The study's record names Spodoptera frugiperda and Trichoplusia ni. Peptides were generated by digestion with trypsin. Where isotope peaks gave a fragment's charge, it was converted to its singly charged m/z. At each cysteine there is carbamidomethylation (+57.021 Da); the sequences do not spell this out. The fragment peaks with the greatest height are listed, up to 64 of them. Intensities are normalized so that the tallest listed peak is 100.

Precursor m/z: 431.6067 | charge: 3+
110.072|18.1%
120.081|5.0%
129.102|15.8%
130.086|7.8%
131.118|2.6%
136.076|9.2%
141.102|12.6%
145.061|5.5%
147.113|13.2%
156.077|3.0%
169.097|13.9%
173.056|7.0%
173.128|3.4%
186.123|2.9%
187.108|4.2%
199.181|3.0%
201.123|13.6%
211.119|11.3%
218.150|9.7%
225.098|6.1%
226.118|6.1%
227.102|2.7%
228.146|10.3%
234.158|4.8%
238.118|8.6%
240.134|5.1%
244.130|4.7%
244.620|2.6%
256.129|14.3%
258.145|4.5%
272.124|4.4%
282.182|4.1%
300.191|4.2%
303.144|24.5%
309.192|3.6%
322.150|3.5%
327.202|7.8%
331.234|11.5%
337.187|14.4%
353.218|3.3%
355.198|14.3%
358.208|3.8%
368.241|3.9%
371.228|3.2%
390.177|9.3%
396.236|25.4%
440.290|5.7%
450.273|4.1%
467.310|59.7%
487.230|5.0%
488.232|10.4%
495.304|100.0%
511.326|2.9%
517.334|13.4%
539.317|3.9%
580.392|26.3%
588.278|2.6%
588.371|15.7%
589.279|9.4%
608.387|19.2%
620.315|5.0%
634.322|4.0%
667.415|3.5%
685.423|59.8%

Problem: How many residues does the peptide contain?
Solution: Length: 13 residues.

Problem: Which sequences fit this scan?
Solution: ARPAVIPASVLAK
Probability correct: 99%
Runners-up: none found

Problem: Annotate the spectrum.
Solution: 129.102 [y(1)-18], 130.086 [y(1)-17], 141.102 [int PA-28], 147.113 [y(1)], 169.097 [int PA], 187.108 [int SV], 201.123 [y(2)-17], 211.119 [b(2)-17], 218.150 [y(2)], 228.146 [b(2)], 238.118 [int PAS-18], 240.134 [int ASV-18], 256.129 [int PAS], 258.145 [int ASV], 282.182 [int IPA], 300.191 [int SVL], 331.234 [y(3)], 355.198 [int PASV], 368.241 [a(4)], 371.228 [int ASVL], 396.236 [b(4)], 440.290 [y(9)-18^2+], 467.310 [a(5)], 495.304 [b(5)], 517.334 [y(5)], 539.317 [int PASVLA], 580.392 [a(6)], 588.371 [y(6)], 608.387 [b(6)], 667.415 [y(7)-18], 685.423 [y(7)]